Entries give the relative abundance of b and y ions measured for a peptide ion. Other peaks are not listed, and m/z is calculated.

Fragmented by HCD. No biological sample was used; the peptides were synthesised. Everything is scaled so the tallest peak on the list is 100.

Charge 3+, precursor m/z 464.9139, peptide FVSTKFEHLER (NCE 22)
m/z 175.119 | h 0.9 | id y1 / m/z 247.144 | h 11.7 | id b2
m/z 277.656 | h 1.2 | id y4(2+) / m/z 304.162 | h 0.8 | id y2
m/z 334.176 | h 0.8 | id b3 / m/z 342.177 | h 0.1 | id y5(2+)
m/z 415.711 | h 0.8 | id y6(2+) / m/z 417.246 | h 1.9 | id y3
m/z 420.219 | h 0.2 | id b7(2+) / m/z 435.224 | h 0.1 | id b4
m/z 479.759 | h 4.0 | id y7(2+) / m/z 488.748 | h 1.4 | id b8(2+)
m/z 530.283 | h 4.1 | id y8(2+) / m/z 554.305 | h 1.6 | id y4
m/z 563.319 | h 0.1 | id b5 / m/z 573.799 | h 100.0 | id y9(2+)
m/z 609.811 | h 0.3 | id b10(2+) / m/z 623.333 | h 10.8 | id y10(2+)
m/z 683.347 | h 0.9 | id y5 / m/z 830.416 | h 1.9 | id y6
m/z 839.430 | h 0.3 | id b7 / m/z 958.510 | h 0.2 | id y7

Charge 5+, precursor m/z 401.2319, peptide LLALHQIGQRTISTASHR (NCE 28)
m/z 156.593 | h 8.2 | id y2(2+) / m/z 175.119 | h 26.8 | id y1
m/z 200.109 | h 19.0 | id y3(2+) / m/z 227.175 | h 51.4 | id b2
m/z 235.627 | h 13.9 | id y4(2+) / m/z 286.151 | h 7.1 | id y5(2+)
m/z 298.213 | h 3.5 | id b3 / m/z 312.178 | h 24.0 | id y2
m/z 329.667 | h 5.9 | id y6(2+) / m/z 386.209 | h 3.0 | id y7(2+)
m/z 386.211 | h 3.0 | id y10(3+) / m/z 399.210 | h 100.0 | id y3
m/z 470.247 | h 49.3 | id y4 / m/z 514.783 | h 3.1 | id y9(2+)
m/z 531.285 | h 79.5 | id y14(3+) / m/z 568.980 | h 20.7 | id y15(3+)
m/z 571.295 | h 17.4 | id y5 / m/z 592.659 | h 28.3 | id y16(3+)
m/z 607.323 | h 37.5 | id y11(2+) / m/z 616.367 | h 10.8 | id b11(2+)
m/z 658.327 | h 14.9 | id y6 / m/z 663.865 | h 25.1 | id y12(2+)
m/z 727.895 | h 31.7 | id y13(2+)

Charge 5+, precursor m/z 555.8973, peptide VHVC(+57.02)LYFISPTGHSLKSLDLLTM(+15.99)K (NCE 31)
m/z 147.113 | h 18.3 | id y1 / m/z 237.135 | h 35.7 | id b2
m/z 248.620 | h 2.8 | id b4(2+) / m/z 294.148 | h 16.5 | id y2
m/z 305.163 | h 4.7 | id b5(2+) / m/z 336.203 | h 26.0 | id b3
m/z 386.694 | h 6.7 | id b6(2+) / m/z 395.196 | h 23.5 | id y3
m/z 496.234 | h 69.6 | id b4 / m/z 508.280 | h 13.0 | id y4
m/z 520.620 | h 5.0 | id y14(3+) / m/z 532.805 | h 2.5 | id y9(2+)
m/z 552.971 | h 64.2 | id y15(3+) / m/z 581.982 | h 58.9 | id y16(3+)
m/z 609.318 | h 100.0 | id b5 / m/z 619.677 | h 3.0 | id y17(3+)
m/z 621.364 | h 17.9 | id y5 / m/z 632.863 | h 10.0 | id y11(2+)
m/z 668.699 | h 2.4 | id y18(3+) / m/z 701.392 | h 10.8 | id y12(2+)
m/z 729.903 | h 16.1 | id y13(2+) / m/z 736.391 | h 16.1 | id y6
m/z 772.381 | h 48.2 | id b6 / m/z 780.427 | h 17.4 | id y14(2+)
m/z 828.953 | h 39.9 | id y15(2+) / m/z 849.475 | h 6.0 | id y7
m/z 856.435 | h 2.4 | id b15(2+) / m/z 872.469 | h 57.9 | id y16(2+)
m/z 919.449 | h 21.5 | id b7 / m/z 929.011 | h 5.5 | id y17(2+)
m/z 936.507 | h 10.8 | id y8 / m/z 1002.545 | h 2.7 | id y18(2+)
m/z 1064.602 | h 3.2 | id y9 / m/z 1264.718 | h 4.8 | id y11

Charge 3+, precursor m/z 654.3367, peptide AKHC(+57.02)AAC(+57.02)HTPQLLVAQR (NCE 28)
m/z 175.119 | h 8.2 | id y1 / m/z 200.139 | h 17.7 | id b2
m/z 303.178 | h 2.6 | id y2 / m/z 337.198 | h 9.5 | id b3
m/z 374.215 | h 10.2 | id y3 / m/z 462.785 | h 70.8 | id y8(2+)
m/z 468.700 | h 16.4 | id b8(2+) / m/z 473.283 | h 13.7 | id y4
m/z 513.309 | h 11.0 | id y9(2+) / m/z 519.224 | h 67.6 | id b9(2+)
m/z 568.266 | h 5.2 | id b5 / m/z 581.838 | h 3.5 | id y10(2+)
m/z 586.367 | h 20.7 | id y5 / m/z 631.779 | h 9.9 | id b11(2+)
m/z 639.303 | h 2.8 | id b6 / m/z 688.322 | h 12.1 | id b12(2+)
m/z 697.372 | h 2.5 | id y12(2+) / m/z 699.451 | h 19.1 | id y6
m/z 732.891 | h 9.8 | id y13(2+) / m/z 744.864 | h 8.4 | id b13(2+)
m/z 799.334 | h 2.3 | id b7 / m/z 812.906 | h 33.9 | id y14(2+)
m/z 827.510 | h 6.0 | id y7 / m/z 881.435 | h 31.4 | id y15(2+)
m/z 924.562 | h 100.0 | id y8 / m/z 936.393 | h 8.0 | id b8
m/z 1025.610 | h 8.7 | id y9 / m/z 1037.440 | h 20.5 | id b9

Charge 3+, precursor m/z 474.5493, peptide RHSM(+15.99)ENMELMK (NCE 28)
m/z 147.113 | h 100.0 | id y1 / m/z 147.587 | h 10.7 | id b2(2+)
m/z 191.103 | h 20.9 | id b3(2+) / m/z 264.621 | h 32.8 | id b4(2+)
m/z 278.153 | h 24.5 | id y2 / m/z 294.167 | h 42.0 | id b2
m/z 329.142 | h 41.7 | id b5(2+) / m/z 381.199 | h 20.4 | id b3
m/z 386.164 | h 92.4 | id b6(2+) / m/z 391.237 | h 35.3 | id y3
m/z 451.684 | h 19.4 | id b7(2+) / m/z 516.205 | h 89.1 | id b8(2+)
m/z 520.280 | h 32.0 | id y4 / m/z 528.235 | h 22.2 | id b4
m/z 572.747 | h 38.0 | id b9(2+) / m/z 651.320 | h 49.2 | id y5
m/z 657.277 | h 12.5 | id b5 / m/z 765.363 | h 36.9 | id y6
m/z 771.320 | h 16.3 | id b6 / m/z 894.406 | h 33.7 | id y7
m/z 1031.403 | h 24.6 | id b8 / m/z 1144.487 | h 11.9 | id b9

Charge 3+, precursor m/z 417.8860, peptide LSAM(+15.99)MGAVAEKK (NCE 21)
m/z 138.108 | h 0.4 | id y2(2+) / m/z 147.113 | h 1.7 | id y1
m/z 201.123 | h 9.7 | id b2 / m/z 238.147 | h 2.4 | id y4(2+)
m/z 275.208 | h 5.5 | id y2 / m/z 287.682 | h 3.7 | id y5(2+)
m/z 323.200 | h 0.6 | id y6(2+) / m/z 351.711 | h 1.8 | id y7(2+)
m/z 404.250 | h 2.6 | id y3 / m/z 417.231 | h 4.6 | id y8(2+)
m/z 419.196 | h 3.6 | id b4 / m/z 475.287 | h 14.9 | id y4
m/z 490.749 | h 12.5 | id y9(2+) / m/z 526.267 | h 52.1 | id y10(2+)
m/z 569.783 | h 100.0 | id y11(2+) / m/z 574.356 | h 7.3 | id y5
m/z 607.258 | h 3.2 | id b6 / m/z 645.393 | h 3.4 | id y6
m/z 678.295 | h 6.4 | id b7 / m/z 702.414 | h 8.0 | id y7
m/z 777.363 | h 1.7 | id b8 / m/z 833.455 | h 6.5 | id y8
m/z 980.490 | h 0.5 | id y9

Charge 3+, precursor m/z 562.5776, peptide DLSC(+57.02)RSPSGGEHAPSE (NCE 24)
m/z 148.060 | h 10.7 | id y1 / m/z 229.118 | h 17.8 | id b2
m/z 235.092 | h 2.7 | id y2 / m/z 316.150 | h 2.7 | id b3
m/z 316.645 | h 0.6 | id b5(2+) / m/z 332.145 | h 9.8 | id y3
m/z 360.161 | h 1.7 | id b6(2+) / m/z 363.656 | h 0.6 | id y7(2+)
m/z 403.182 | h 2.3 | id y4 / m/z 408.687 | h 0.9 | id b7(2+)
m/z 452.203 | h 4.3 | id b8(2+) / m/z 480.714 | h 0.8 | id b9(2+)
m/z 484.209 | h 4.3 | id y10(2+) / m/z 509.225 | h 0.4 | id b10(2+)
m/z 540.241 | h 0.8 | id y5 / m/z 605.776 | h 3.9 | id y12(2+)
m/z 642.275 | h 2.6 | id b12(2+) / m/z 669.284 | h 1.5 | id y6
m/z 677.794 | h 5.6 | id b13(2+) / m/z 685.791 | h 13.1 | id y13(2+)
m/z 719.314 | h 3.5 | id b6 / m/z 726.305 | h 3.6 | id y7
m/z 726.320 | h 3.6 | id b14(2+) / m/z 729.307 | h 100.0 | id y14(2+)
m/z 769.836 | h 9.6 | id b15(2+) / m/z 783.327 | h 5.7 | id y8
m/z 870.359 | h 3.2 | id y9 / m/z 967.412 | h 1.6 | id y10